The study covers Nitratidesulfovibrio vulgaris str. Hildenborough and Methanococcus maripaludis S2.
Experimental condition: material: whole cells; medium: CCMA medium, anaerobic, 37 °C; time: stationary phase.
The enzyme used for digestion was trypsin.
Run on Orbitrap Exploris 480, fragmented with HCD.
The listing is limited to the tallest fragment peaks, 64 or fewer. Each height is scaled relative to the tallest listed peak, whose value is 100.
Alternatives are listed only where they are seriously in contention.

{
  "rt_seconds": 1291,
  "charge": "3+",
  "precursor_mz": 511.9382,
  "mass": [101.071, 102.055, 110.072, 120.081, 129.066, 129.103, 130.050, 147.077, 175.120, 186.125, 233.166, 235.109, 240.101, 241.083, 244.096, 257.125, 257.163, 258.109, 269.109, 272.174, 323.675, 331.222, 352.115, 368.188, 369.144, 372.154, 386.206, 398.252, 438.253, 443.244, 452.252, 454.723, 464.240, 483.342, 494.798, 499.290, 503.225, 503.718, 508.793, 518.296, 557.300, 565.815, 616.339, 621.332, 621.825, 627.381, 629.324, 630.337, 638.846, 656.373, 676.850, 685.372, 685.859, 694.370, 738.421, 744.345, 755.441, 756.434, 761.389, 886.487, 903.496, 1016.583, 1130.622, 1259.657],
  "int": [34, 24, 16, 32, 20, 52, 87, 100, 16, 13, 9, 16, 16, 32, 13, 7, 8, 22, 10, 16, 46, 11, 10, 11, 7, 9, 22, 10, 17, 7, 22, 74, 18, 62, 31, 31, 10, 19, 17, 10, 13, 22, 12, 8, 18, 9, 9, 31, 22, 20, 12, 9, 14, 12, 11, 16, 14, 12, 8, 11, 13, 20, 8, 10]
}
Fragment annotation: 147.077 is y1 +Q; 129.066 is b2 +AG; 257.163 is b3 +K; 386.206 is b4 +E; 499.290 is b5 +L; 627.381 is b6 +K; 756.434 is b7 +E; 903.496 is b8 +F; 452.252 is b8++; 1016.583 is b9 +L; 508.793 is b9++; 1130.622 is b10 +N; 565.815 is b10++; 1259.657 is b11 +E; 630.337 is b11++; 694.370 is b12++ +Q; 130.050 is y1-NH3; 257.125 is y2-H2O; 258.109 is y2-NH3; 738.421 is b7-H2O; 443.244 is b8-H2O++; 557.300 is b10-NH3++; 621.332 is b11-H2O++; 621.825 is b11-NH3++; 685.859 is b12-NH3++; 101.071 is a2; 186.125 is internal GK; 244.096 is internal NE; 372.154 is internal NEQ; 518.296 is internal LKEF; 102.055 is E immonium; 120.081 is F immonium
Best hit: AGKELKEFLNEQQ, probability 99%
Modifications: none | Elemental formula: C67H108N18O23 | Precursor mass error: +6.1 ppm | Explained intensity: 51% | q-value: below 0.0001 | Residues whose order the peaks leave open: A1-G2